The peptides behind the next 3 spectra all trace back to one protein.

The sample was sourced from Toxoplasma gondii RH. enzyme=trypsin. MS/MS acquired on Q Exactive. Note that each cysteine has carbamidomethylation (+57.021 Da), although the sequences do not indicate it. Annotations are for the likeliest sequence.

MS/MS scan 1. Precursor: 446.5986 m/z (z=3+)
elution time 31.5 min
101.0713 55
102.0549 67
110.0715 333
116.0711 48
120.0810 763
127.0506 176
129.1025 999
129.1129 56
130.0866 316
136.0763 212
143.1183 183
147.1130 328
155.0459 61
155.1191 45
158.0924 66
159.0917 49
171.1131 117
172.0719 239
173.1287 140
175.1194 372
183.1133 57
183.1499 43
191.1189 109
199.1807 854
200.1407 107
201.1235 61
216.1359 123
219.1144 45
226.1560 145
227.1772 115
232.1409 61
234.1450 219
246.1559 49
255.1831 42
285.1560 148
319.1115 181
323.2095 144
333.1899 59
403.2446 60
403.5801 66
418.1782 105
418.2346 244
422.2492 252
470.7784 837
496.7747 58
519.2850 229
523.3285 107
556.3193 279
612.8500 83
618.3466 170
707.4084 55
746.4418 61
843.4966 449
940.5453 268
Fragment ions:
- y1-H2O, 129.1025
- y1-NH3, 130.0866
- internal-LG-CO, 143.1183
- y1, 147.1130
- internal-LG, 171.1131
- internal-GN, 172.0719
- internal-VT-CO, 173.1287
- internal-VT-H2O, 183.1133
- a2, 199.1807
- internal-VT, 201.1235
- y2-H2O, 216.1359
- internal-PK, 226.1560
- b2, 227.1772
- y2, 234.1450
- internal-LGN, 285.1560
- internal-PPK, 323.2095
- y4, 418.2346
- y8++, 422.2492
- y9++, 470.7784
- y5, 519.2850
- internal-PPKVT, 523.3285
- y11++, 556.3193
- y12++, 612.8500
- y6, 618.3466
- y7, 746.4418
- y8, 843.4966
- y9, 940.5453
Peptide: LLGNPPKVTPSSK (very strong)

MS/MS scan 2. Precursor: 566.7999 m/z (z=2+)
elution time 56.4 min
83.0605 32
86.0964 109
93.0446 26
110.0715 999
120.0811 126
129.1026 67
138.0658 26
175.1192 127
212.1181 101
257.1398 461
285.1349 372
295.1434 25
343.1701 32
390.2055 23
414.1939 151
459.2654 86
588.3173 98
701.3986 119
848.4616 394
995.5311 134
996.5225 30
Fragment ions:
- imm L/I, 86.0964
- imm H, 110.0715
- imm F, 120.0811
- y1, 175.1192
- a2, 257.1398
- b2, 285.1349
- internal-FF, 295.1434
- y3-NH3, 343.1701
- internal-FIE, 390.2055
- b3-H2O, 414.1939
- y4, 459.2654
- y5, 588.3173
- y6, 701.3986
- y7, 848.4616
- y8, 995.5311
Peptide: HFFIEVNAR (very strong)

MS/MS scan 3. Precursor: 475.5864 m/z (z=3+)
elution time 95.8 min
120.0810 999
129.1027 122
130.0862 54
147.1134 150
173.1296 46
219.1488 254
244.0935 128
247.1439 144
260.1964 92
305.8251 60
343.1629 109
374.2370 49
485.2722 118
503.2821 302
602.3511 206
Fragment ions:
- imm F, 120.0810
- y1-H2O, 129.1027
- y1-NH3, 130.0862
- y1, 147.1134
- a2, 219.1488
- internal-EN, 244.0935
- b2, 247.1439
- y2, 260.1964
- internal-VEN, 343.1629
- y3, 374.2370
- y4-H2O, 485.2722
- y4, 503.2821
- y5, 602.3511
Peptide: VFDSLNFVENLK (very strong)

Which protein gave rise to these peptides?
pyruvate carboxylase (BN1205_032410, V4YQK1).

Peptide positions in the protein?
HFFIEVNAR (492-500), VFDSLNFVENLK (890-901), LLGNPPKVTPSSK (1114-1126).

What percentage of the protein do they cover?
34 of 1391 residues covered (2%).